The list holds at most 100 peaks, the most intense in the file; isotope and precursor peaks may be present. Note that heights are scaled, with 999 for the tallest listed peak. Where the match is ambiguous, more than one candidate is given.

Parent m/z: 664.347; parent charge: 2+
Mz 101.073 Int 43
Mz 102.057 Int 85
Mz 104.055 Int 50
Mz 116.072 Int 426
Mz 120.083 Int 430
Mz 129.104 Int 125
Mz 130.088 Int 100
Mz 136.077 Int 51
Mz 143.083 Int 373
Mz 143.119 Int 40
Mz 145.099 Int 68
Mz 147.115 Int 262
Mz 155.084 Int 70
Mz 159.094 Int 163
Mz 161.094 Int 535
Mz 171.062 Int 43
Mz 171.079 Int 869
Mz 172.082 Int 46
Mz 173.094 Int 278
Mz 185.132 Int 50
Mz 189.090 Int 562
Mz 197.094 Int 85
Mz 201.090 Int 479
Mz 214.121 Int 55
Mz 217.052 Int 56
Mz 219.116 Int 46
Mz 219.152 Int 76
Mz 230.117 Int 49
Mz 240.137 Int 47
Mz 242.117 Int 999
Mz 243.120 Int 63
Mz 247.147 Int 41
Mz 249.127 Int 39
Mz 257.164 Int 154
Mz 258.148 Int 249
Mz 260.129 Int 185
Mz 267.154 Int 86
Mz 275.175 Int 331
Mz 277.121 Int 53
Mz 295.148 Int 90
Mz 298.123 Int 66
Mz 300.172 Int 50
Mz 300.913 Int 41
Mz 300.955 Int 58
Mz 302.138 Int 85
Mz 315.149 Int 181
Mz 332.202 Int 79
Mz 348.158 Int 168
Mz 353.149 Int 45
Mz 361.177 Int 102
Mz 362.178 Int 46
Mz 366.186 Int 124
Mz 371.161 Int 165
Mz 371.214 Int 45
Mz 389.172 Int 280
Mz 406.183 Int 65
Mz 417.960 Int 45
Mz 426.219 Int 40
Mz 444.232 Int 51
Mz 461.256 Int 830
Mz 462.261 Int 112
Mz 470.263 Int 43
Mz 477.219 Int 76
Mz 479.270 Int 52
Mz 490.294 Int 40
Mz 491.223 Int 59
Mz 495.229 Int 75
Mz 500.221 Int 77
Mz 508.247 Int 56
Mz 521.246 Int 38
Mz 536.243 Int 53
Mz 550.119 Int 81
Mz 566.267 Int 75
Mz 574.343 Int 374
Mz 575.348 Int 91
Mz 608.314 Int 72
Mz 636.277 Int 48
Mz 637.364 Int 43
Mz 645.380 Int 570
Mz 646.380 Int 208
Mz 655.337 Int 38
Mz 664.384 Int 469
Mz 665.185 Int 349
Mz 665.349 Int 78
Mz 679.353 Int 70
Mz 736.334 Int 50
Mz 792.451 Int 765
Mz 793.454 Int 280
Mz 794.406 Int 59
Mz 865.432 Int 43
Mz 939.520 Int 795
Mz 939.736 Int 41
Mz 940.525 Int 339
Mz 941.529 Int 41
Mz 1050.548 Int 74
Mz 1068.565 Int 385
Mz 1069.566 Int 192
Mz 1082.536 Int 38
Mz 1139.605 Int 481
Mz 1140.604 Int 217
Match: STAEFFALWQK - 0.99
Mods: none | Share of listed intensity explained: 80% | Cleavages seen: 9 of 10 | Order not shown by the fragments: S1-T2
Fragment annotation: 101.07 is imm(Q), 102.06 is imm(E), 120.08 is imm(F), 129.10 is y1-H2O+, 130.09 is y1-NH3+, 145.10 is TA-CO internal, 147.12 is y1+, 155.08 is TA-H2O internal, 159.09 is imm(W), 161.09 is a2+, 171.08 is b2-H2O+, 172.08 is b2-H2O+ 13C, 173.09 is TA internal, 185.13 is AL internal, 189.09 is b2+, 201.09 is AE internal, 219.12 is FA internal, 242.12 is b3-H2O+, 243.12 is b3-H2O+ 13C, 249.13 is EF-CO internal, 257.16 is y2-H2O+, 258.15 is y2-NH3+, 260.13 is b3+, 267.15 is FF-CO internal, 275.18 is y2+, 277.12 is EF internal, 295.15 is FF internal, 300.17 is LW internal, 302.14 is TAE internal, 315.15 is WQ internal, 332.20 is FAL internal, 348.16 is AEF internal, 361.18 is a4+, 362.18 is a4+ 13C, 366.19 is FFA internal, 371.16 is b4-H2O+, 371.21 is ALW internal, 389.17 is b4+, 444.23 is y3-NH3+, 461.26 is y3+, 462.26 is y3+ 13C, 470.26 is y7++, 479.27 is FFAL internal, 495.23 is AEFF internal, 508.25 is a5+, 536.24 is b5+, 574.34 is y4+, 575.35 is y4+ 13C, 645.38 is y5+, 646.38 is y5+ 13C, 655.34 is precursor-H2O++, 736.33 is b7-H2O+, 792.45 is y6+, 793.45 is y6+ 13C, 939.52 is y7+, 940.53 is y7+ 13C, 941.53 is y7+ 13C2, 1050.55 is y8-H2O+, 1068.57 is y8+, 1069.57 is y8+ 13C, 1139.61 is y9+, 1140.60 is y9+ 13C

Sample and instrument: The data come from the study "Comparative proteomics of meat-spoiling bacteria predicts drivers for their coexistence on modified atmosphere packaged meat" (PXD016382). The sample: material: bacterial cells; medium: meat simulation medium; time: exponential growth phase. Enzymatic digestion was performed using trypsin. The spectra come from Q Exactive HF-X, and fragmentation was by HCD.